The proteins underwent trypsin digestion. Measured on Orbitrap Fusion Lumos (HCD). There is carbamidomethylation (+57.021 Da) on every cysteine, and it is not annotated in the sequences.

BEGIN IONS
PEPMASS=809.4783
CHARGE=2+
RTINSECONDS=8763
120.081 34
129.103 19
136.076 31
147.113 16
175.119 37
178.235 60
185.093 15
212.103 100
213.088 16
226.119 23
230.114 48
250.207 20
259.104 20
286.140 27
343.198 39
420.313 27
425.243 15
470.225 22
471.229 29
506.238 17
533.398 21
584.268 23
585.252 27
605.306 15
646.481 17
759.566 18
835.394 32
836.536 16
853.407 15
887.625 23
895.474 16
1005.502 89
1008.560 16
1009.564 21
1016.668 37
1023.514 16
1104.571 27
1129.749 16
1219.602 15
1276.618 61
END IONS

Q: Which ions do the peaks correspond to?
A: 250.207: y(2) +VK[Label:2H(4)], 420.313: y(4) +AV, 533.398: y(5) +L, 646.481: y(6) +L, 759.566: y(7) +L, 887.625: y(8) +Q, 1016.668: y(9) +E, 1129.749: y(10) +L, 213.088: b(2)-H2O, 584.268: b(6)-H2O, 585.252: b(6)-NH3, 259.104: internal SGN

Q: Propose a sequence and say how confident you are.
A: ETSGNLEQLLLAVVK[Label:2H(4)]
Confidence: firm